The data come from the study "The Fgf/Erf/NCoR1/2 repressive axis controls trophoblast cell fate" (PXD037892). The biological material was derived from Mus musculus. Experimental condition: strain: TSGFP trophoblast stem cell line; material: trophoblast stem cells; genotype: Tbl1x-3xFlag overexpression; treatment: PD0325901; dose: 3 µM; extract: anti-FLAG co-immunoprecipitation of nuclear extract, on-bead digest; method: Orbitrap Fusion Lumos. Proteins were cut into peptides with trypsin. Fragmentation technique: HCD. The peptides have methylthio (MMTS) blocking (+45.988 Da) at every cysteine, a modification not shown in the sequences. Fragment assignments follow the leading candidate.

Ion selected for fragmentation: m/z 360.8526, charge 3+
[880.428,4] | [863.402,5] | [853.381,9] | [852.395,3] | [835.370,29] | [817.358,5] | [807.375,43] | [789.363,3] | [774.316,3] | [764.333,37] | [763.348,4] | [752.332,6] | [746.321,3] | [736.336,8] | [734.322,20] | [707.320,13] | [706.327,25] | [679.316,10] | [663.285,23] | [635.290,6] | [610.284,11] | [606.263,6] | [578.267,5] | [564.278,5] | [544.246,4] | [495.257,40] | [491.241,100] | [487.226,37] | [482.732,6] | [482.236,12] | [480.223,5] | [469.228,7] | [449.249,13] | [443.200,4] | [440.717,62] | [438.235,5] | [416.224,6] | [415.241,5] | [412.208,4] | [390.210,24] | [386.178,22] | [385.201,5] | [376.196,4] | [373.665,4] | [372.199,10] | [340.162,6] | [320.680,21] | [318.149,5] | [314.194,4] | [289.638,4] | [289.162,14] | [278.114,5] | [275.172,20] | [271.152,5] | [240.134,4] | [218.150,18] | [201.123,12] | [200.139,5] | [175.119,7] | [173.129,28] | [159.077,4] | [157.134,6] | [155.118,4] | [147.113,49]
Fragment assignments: y1 147.113, int(TG) 159.077, a2 173.129, y2-H2O 200.139, b2 201.123, y2 218.150, b3-H2O 240.134, int(GGR) 271.152, y3 275.172, int(GYG) 278.114, int(TGGR) 372.199, int(GGRN[Deamidated]) 386.178, y8++ 412.208, y4 438.235, y9++ 440.717, y10-H2O++ 482.236, y10-NH3++ 482.732, y10++ 491.241, y5 495.257, y6 610.284, b9 863.402, y9 880.428
Sequence: VTGGRN[Deamidated]GYGAK
Estimated confidence: 0.99
Modified residues: deamidation on N6
Error: -0.0 ppm
Explained intensity: 49%
Cleavages seen: 9 of 10
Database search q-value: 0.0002
Observed mass: 1079.536 Da
Order not fixed by the main ion series: G4-R5